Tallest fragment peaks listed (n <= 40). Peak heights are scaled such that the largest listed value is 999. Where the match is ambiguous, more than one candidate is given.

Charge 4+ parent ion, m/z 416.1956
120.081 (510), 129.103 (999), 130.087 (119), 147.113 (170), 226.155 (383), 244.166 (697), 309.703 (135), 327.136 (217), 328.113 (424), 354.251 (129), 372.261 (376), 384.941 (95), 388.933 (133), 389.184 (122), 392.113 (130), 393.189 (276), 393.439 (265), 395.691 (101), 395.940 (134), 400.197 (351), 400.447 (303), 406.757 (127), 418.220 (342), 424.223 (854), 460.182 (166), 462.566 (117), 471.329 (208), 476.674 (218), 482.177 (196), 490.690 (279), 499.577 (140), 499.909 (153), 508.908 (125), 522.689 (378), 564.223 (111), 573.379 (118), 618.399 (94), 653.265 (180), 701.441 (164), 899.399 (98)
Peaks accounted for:
| m/z | ion |
|---|---|
| 147.11 | y1+ +K |
| 244.17 | y2+ +P |
| 372.26 | y3+ +K |
| 471.33 | y4+ +V |
| 618.40 | y5+ +F |
| 309.70 | y5++ |
| 424.22 | y10+++ |
| 462.57 | y11+++ +D |
| 392.11 | b3+ +M(+15.99)ED |
| 522.69 | b8++ |
| 129.10 | y1-H2O+ |
| 130.09 | y1-NH3+ |
| 226.16 | y2-H2O+ |
| 354.25 | y3-H2O+ |
| 328.11 | b3-CH4SO+ |
| 400.20 | parent-CH4SO++++ |
| 120.08 | imm F |
| 400.45 | parent-CH4SO++++ M+1 |
Matches: {"M(+15.99)EDHRDEDFVKPK": "confident, 99%"}
Mods: oxidation on M1 | Monoisotopic mass: 1660.7515 Da | Share of listed intensity explained: 63% | Order not fixed by the main ion series: M1-E2, H4-D8

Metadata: The sample was obtained from Homo sapiens. Fragmentation | HCD.